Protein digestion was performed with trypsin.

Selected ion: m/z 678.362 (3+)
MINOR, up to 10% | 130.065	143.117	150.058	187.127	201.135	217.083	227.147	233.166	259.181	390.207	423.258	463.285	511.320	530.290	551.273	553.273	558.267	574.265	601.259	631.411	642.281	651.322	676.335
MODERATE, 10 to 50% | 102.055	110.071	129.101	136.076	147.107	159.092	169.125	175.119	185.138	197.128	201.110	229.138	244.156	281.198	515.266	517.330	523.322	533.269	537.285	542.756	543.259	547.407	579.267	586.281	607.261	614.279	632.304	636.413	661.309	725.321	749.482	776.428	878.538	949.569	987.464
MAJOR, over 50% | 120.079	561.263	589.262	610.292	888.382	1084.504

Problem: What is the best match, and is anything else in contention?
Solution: APALGLLLEAPVYDGYNTR
Certainty: confident, 99%

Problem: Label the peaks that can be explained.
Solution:
- 888.38: y7
- 610.29: y5
- 1084.50: y9
- 725.32: y6
- 136.08: Imm-Y
- 878.54: b9
- 949.57: b10
- 636.41: b7
- 749.48: b8
- 102.06: Imm-E
- 542.76: y9^2
- 175.12: y1
- 523.32: b6
- 553.27: y4
- 390.21: y3

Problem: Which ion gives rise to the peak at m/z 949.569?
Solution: m/z 949.569 is b10: the first 10 residues (APALGLLLEA), charge 1+.

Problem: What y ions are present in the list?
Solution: y1, y3, y4, y5, y6, y7 and y9.

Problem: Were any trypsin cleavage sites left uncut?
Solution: No missed cleavages.

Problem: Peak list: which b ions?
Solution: b6, b7, b8, b9 and b10.